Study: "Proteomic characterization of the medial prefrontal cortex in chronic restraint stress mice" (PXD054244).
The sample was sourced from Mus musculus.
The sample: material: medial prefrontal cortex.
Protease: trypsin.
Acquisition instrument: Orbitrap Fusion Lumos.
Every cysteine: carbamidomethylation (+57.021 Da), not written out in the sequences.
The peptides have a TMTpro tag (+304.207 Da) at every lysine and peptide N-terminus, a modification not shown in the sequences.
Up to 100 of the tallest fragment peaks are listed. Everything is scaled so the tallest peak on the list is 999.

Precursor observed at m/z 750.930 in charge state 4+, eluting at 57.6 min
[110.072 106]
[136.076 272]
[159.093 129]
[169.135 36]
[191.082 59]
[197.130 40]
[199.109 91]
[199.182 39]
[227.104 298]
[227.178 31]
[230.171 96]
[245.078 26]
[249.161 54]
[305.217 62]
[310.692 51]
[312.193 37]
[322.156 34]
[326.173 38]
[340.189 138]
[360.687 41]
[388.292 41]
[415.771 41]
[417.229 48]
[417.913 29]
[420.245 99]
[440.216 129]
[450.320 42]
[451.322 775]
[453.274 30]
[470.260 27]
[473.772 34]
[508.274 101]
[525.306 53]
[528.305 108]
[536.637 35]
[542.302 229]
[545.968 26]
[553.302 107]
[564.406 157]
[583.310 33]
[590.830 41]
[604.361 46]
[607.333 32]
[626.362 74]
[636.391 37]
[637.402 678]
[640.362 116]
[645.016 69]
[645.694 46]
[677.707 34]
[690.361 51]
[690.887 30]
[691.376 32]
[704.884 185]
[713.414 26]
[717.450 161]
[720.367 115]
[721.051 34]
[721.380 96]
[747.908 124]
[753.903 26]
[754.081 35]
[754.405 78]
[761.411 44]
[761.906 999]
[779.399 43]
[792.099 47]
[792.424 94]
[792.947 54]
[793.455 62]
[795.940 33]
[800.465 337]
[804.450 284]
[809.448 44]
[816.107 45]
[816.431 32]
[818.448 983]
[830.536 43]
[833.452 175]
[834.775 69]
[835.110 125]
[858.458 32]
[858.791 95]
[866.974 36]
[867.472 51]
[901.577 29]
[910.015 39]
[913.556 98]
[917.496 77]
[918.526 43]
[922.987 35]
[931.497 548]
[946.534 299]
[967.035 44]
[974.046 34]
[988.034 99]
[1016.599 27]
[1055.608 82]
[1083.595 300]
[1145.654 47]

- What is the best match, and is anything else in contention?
  DYHLLHPVENIPEIILYWK
Reliability: 0.99
Other possibilities: none

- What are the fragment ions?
  y1: 451.322
y2: 637.402
y3: 800.465
y4: 913.556
b1: 420.245
b2: 583.310
b3: 720.367
b3++: 360.687
b4: 833.452
b4++: 417.229
b5: 946.534
b5++: 473.772
b6: 1083.595
b6++: 542.302
b7++: 590.830
b8++: 640.362
b9++: 704.884
b9+++: 470.260
b10++: 761.906
b10+++: 508.274
b11++: 818.448
b11+++: 545.968
b12++: 866.974
b13++: 931.497
b14++: 988.034
y2-NH3++: 310.692
b11-H2O++: 809.448
b12-NH3++: 858.458
b13-NH3++: 922.987
int PV-CO: 169.135
int PV: 197.130
int PE-CO: 199.109
int LL-CO: 199.182
int PE: 227.104
int LL: 227.178
int PVE: 326.173
int IPE: 340.189
int PVEN: 440.216
int IPEI: 453.274
int PVENI: 553.302
Imm-H: 110.072
Imm-Y: 136.076
Imm-W: 159.093
cleaved tag: 305.217
b12++ isotope: 867.472

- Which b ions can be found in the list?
  b1, b2, b3, b4, b5, b6, b7, b8, b9, b10, b11, b12, b13 and b14.

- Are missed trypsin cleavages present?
  No missed cleavages.

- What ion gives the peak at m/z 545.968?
  For m/z 545.968, the assignment is b11+++: the first 11 residues (DYHLLHPVENI), charge 3+.